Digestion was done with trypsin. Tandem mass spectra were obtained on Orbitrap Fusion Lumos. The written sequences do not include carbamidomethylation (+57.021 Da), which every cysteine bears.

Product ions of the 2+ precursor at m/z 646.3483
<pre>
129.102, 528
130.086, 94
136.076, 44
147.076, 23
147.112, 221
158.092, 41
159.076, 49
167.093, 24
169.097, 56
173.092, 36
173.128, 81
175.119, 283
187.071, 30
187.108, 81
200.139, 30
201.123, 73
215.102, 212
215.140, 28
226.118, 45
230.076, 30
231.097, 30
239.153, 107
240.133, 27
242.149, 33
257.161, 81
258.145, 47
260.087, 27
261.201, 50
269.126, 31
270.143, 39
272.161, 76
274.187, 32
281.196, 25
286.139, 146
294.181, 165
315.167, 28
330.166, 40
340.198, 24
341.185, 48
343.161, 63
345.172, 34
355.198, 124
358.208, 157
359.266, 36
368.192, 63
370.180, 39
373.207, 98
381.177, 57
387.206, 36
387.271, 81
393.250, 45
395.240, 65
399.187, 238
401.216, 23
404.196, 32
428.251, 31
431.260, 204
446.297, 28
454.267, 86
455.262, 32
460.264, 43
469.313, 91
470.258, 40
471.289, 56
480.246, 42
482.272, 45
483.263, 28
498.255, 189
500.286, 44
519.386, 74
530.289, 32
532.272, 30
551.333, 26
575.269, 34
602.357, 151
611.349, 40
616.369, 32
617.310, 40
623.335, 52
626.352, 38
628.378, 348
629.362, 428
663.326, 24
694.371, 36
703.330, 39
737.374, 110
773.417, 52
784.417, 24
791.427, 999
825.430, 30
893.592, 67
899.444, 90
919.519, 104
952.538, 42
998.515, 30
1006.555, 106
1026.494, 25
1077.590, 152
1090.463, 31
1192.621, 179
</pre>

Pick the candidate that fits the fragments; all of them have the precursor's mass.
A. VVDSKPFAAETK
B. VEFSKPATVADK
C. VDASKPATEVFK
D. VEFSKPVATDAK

Candidate C, VDASKPATEVFK. In terms of matched b and y ions, the counts are 5 for A, 2 for B, 15 for C and 2 for D.

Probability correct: 0.99
Ion assignments:
- 129.102: y1-H2O
- 130.086: y1-NH3
- 147.112: y1
- 187.108: a2
- 215.102: b2
- 258.145: a3
- 270.143: internal-PAT
- 286.139: b3
- 294.181: y2
- 330.166: internal-TEV
- 393.250: y3
- 399.187: internal-PATE
- 460.264: y8²⁺
- 498.255: internal-PATEV
- 530.289: y10-H2O²⁺
- 623.335: y5
- 694.371: y6
- 773.417: y7-H2O
- 791.427: y7
- 899.444: b9
- 919.519: y8
- 998.515: b10
- 1006.555: y9
- 1077.590: y10
- 1192.621: y11